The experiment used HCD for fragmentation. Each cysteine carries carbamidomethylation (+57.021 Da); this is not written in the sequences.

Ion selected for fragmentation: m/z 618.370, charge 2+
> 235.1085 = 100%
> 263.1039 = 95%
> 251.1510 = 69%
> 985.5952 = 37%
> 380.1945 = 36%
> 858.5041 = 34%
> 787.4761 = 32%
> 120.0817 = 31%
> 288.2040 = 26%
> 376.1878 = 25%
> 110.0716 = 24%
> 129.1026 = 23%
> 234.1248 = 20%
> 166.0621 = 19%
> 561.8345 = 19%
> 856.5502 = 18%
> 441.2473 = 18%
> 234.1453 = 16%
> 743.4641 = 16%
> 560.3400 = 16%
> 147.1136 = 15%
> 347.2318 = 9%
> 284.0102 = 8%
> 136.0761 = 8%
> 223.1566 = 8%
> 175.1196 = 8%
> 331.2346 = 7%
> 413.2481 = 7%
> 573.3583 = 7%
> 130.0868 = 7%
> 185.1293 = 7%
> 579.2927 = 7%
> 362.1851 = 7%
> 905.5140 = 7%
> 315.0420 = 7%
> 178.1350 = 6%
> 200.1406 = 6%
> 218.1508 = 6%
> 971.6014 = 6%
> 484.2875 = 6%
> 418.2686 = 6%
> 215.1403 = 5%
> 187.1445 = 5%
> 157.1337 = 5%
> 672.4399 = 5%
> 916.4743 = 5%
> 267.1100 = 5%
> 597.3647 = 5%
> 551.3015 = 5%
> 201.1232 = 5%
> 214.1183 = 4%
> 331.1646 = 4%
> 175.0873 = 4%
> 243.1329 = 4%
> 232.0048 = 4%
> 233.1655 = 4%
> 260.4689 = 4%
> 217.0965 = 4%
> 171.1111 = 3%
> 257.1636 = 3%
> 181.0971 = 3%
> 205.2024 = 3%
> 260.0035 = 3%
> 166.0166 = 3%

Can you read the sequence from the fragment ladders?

The precursor appears at m/z 618.370 with charge 2+; its neutral mass is 1234.725 Da.

Stepping through the y ions from the C-terminus, beginning from water plus a proton (19.018):
y1 147.1136: +128.0958 = K
y2 218.1508: +71.0372 = A
y3 331.2346: +113.0838 = L/I
y5 573.3583: +242.1237 = a gap that fits E + L/I, or K + N (order open)
y6 672.4399: +99.0816 = V
y7 743.4641: +71.0242 = A
y8 856.5502: +113.0861 = L/I
y9 985.5952: +129.0450 = E
From the last y ion to the intact peptide (MH+): 250.14 = a gap that fits H + L/I (order open)

Reading from the N-terminal end, the b series starts at a proton (1.007):
b2 251.1510: +250.1437 = a gap that fits H + L/I (order open)
b3 380.1945: +129.0435 = E
b 905.5140: +525.3195 = a gap, left open
Between the last b ion and the whole peptide (MH+ - H2O): 312.21 = perhaps R + R

These singly charged ions give only part of the sequence: (250.1437 Da)ELAV(242.1237 Da)LAK. Mass does not tell L from I, so L stands for either.

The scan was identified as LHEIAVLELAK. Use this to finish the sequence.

- LH: calculated 250.143, observed 250.1437
- LE: calculated 242.127, observed 242.1237
Peptide mass: 1234.729 Da (calculated).

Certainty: fairly high, 90%
Peak labels: 110.0716 H immonium, 129.1026 y1-18, 130.0868 y1-17, 147.1136 y1, 200.1406 y2-18, 201.1232 y2-17, 218.1508 y2, 223.1566 a2, 251.1510 b2, 331.2346 y3, 362.1851 b3-18, 380.1945 b3, 561.8345 y10^2+, 573.3583 y5, 672.4399 y6, 743.4641 y7, 856.5502 y8, 905.5140 b8, 985.5952 y9